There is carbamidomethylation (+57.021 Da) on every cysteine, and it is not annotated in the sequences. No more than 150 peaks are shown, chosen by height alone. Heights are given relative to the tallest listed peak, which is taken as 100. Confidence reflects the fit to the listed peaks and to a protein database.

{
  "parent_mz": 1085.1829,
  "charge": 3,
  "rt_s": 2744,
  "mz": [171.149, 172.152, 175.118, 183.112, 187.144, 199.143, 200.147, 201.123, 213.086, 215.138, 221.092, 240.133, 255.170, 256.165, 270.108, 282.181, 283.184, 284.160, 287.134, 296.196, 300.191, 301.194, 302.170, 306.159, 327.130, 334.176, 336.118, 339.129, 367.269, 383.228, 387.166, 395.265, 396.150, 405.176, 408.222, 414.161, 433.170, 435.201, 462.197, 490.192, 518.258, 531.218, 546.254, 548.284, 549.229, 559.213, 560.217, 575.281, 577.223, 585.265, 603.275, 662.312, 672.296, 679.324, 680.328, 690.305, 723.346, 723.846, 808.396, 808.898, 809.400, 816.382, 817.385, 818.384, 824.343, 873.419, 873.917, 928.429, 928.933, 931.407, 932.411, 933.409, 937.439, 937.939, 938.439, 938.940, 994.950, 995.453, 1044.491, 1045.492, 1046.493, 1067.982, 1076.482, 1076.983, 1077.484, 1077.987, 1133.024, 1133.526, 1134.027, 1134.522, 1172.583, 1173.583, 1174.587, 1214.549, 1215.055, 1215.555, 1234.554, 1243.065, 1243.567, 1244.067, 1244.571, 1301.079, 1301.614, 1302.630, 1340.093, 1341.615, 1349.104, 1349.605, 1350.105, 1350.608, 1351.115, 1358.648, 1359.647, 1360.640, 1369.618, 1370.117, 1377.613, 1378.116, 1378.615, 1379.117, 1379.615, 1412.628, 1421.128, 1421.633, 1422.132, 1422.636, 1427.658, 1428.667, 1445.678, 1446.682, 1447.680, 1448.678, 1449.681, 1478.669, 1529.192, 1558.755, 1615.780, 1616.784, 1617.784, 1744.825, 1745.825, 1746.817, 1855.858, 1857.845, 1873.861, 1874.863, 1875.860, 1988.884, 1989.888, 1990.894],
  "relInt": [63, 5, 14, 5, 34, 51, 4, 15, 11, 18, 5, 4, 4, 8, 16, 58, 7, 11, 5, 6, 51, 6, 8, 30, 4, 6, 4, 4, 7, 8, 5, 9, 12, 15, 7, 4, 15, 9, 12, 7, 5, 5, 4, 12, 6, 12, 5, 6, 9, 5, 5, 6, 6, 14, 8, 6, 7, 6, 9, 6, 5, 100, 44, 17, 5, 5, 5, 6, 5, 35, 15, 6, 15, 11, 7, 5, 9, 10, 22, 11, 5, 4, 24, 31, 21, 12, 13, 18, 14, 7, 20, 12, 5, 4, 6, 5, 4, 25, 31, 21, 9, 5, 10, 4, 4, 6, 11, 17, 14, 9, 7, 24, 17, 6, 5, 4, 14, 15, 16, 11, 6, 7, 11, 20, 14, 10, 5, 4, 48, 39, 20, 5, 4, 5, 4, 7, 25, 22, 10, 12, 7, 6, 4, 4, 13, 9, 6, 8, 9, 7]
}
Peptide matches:
#1 VVTLSGPDGYIYDEEGISGEKIDHMLEMR - very high, 99%
PTMs: none | Chemical formula: C141H221N35O49S2 | Theoretical neutral mass: 3252.5319 Da | Matched intensity: 87% | Bonds covered: 26 of 28 | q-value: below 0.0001 | Source protein: Glutamate dehydrogenase (Fjoh_0708, A5FM33) | Position in protein: 256-284
Peak labels: 175.12 y1, 306.16 y2, 435.20 y3, 548.28 y4, 679.32 y5, 816.38 y6, 931.41 y7, 1044.49 y8, 1172.58 y9, 1301.61 y10, 1358.65 y11, 1445.68 y12, 723.35 y12^2, 1558.76 y13, 1615.78 y14, 808.40 y14^2, 1744.83 y15, 1873.86 y16, 937.44 y16^2, 1988.88 y17, 994.95 y17^2, 1076.48 y18^2, 1133.02 y19^2, 1214.55 y20^2, 1243.07 y21^2, 1349.10 y23^2, 1377.61 y24^2, 1421.13 y25^2, 199.14 b2, 300.19 b3, 1341.62 y11-NH3, 1427.66 y12-H2O, 1855.86 y16-H2O, 928.43 y16-H2O^2, 1234.55 y21-NH3^2, 1340.09 y23-H2O^2, 1412.63 y25-NH3^2, 282.18 b3-H2O, 395.27 b4-H2O, 171.15 a2, 183.11 int(VT-H2O), 187.14 int(TL-CO), 201.12 int(VT), 213.09 int(PD), 215.14 int(TL), 221.09 int(GY), 270.11 int(GPD), 284.16 int(TLS-H2O), 302.17 int(TLS), 327.13 int(GPDG), 334.18 int(GYI), 336.12 int(DGY), 433.17 int(PDGY), 546.25 int(PDGYI), 172.15 a2 isotope, 200.15 b2 isotope, 283.18 b3-H2O isotope, 301.19 b3 isotope, 680.33 y5 isotope, 723.85 y12^2 isotope, 808.90 y14^2 isotope, 809.40 y14^2 2nd isotope, 817.39 y6 isotope, 818.38 y6 2nd isotope, 928.93 y16-H2O^2 isotope, 932.41 y7 isotope, 933.41 y7 2nd isotope, 937.94 y16^2 isotope, 938.44 y16^2 2nd isotope, 938.94 y16^2 3rd isotope, 995.45 y17^2 isotope, 1045.49 y8 isotope, 1046.49 y8 2nd isotope, 1076.98 y18^2 isotope, 1077.48 y18^2 2nd isotope, 1077.99 y18^2 3rd isotope, 1133.53 y19^2 isotope, 1134.03 y19^2 2nd isotope, 1134.52 y19^2 3rd isotope, 1173.58 y9 isotope, 1174.59 y9 2nd isotope, 1215.06 y20^2 isotope, 1215.56 y20^2 2nd isotope, 1243.57 y21^2 isotope, 1244.07 y21^2 2nd isotope, 1244.57 y21^2 3rd isotope, 1349.61 y23^2 isotope, 1350.11 y23^2 2nd isotope, 1350.61 y23^2 3rd isotope, 1359.65 y11 isotope, 1360.64 y11 2nd isotope, 1378.12 y24^2 isotope, 1378.62 y24^2 2nd isotope, 1379.12 y24^2 3rd isotope, 1421.63 y25^2 isotope, 1422.13 y25^2 2nd isotope, 1422.64 y25^2 3rd isotope, 1428.67 y12-H2O isotope, 1446.68 y12 isotope, 1447.68 y12 2nd isotope, 1448.68 y12 3rd isotope, 1616.78 y14 isotope, 1617.78 y14 2nd isotope, 1745.83 y15 isotope, 1746.82 y15 2nd isotope, 1874.86 y16 isotope, 1875.86 y16 2nd isotope, 1989.89 y17 isotope, 1990.89 y17 2nd isotope

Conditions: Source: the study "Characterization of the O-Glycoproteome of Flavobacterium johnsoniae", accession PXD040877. The biological material was derived from Flavobacterium johnsoniae UW101. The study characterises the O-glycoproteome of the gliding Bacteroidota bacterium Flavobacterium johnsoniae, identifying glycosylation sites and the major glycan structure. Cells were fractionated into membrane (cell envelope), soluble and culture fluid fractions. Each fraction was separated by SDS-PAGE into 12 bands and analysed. The sample was digested using trypsin. Spectra were acquired on Orbitrap Fusion Lumos.